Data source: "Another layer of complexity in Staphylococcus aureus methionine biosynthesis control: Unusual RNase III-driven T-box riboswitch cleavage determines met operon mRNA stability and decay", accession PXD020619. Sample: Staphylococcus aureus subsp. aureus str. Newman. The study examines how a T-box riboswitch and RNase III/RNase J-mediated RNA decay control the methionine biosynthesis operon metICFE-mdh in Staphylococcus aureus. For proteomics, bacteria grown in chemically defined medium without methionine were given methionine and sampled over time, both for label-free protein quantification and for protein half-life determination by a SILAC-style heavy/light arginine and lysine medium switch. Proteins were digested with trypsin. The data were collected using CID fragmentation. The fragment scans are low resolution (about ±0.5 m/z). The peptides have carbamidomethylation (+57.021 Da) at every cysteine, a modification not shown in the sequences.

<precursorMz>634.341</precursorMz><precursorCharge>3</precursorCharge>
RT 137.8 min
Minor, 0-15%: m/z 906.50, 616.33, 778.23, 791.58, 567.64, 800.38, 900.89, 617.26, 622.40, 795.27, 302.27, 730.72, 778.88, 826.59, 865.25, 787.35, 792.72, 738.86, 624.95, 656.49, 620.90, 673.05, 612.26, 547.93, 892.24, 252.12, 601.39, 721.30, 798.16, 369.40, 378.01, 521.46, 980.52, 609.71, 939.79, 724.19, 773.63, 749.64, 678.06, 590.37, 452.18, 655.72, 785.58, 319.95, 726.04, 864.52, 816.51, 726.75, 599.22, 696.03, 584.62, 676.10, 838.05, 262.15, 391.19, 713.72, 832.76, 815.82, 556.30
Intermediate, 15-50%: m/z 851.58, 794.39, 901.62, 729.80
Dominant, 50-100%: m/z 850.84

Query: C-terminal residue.
K = lysine.

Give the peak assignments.
y2 +FK[Label:13C(6)15N(2)] 302.27 | y8 980.52 | y12++ 729.80 | y13++ +E 794.39 | y14++ +L 850.84 | y15++ +T 901.62 | b5 590.37 | b14-H2O++ 791.58

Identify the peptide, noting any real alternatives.
VTLEFAEMLNSIK[Label:13C(6)15N(2)]DFK[Label:13C(6)15N(2)] (almost certain)